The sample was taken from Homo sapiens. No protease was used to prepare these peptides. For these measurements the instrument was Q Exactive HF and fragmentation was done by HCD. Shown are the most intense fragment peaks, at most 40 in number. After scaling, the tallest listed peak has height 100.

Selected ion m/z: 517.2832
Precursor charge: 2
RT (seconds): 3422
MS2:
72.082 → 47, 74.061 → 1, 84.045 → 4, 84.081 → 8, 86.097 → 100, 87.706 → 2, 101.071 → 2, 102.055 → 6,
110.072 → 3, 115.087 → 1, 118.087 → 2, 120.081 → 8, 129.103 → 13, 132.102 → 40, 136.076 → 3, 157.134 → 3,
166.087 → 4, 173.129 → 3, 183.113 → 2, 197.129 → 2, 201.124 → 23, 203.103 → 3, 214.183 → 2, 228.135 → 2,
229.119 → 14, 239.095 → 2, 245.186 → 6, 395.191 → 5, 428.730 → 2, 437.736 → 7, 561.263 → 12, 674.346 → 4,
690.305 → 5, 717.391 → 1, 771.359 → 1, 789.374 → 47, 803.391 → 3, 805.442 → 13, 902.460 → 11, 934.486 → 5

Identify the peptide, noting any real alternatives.
VESRTTDLL - 99%

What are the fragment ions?
72.082 is V immonium | 74.061 is T immonium | 84.045 is E-H2O immonium | 86.097 is L/I immonium | 102.055 is E immonium | 132.102 is y1 | 201.124 is a2 | 203.103 is internal TT | 229.119 is b2 | 245.186 is y2 | 395.191 is b7²⁺ | 674.346 is b6 | 771.359 is b7-H2O | 789.374 is b7 | 805.442 is y7 | 902.460 is b8 | 934.486 is y8

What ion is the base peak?
m/z 86.097 is identified as L/I immonium, representing the immonium ion of leucine or isoleucine.

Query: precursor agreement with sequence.
The expected m/z is 517.2798, making the error +6.5 ppm.

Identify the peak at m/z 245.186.
At m/z 245.186: y2, corresponding to the last 2 residues (LL), charge 1+.

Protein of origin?
Cytoplasmic dynein 1 heavy chain 1 (DYNC1H1, Q14204), residues 1250 to 1258.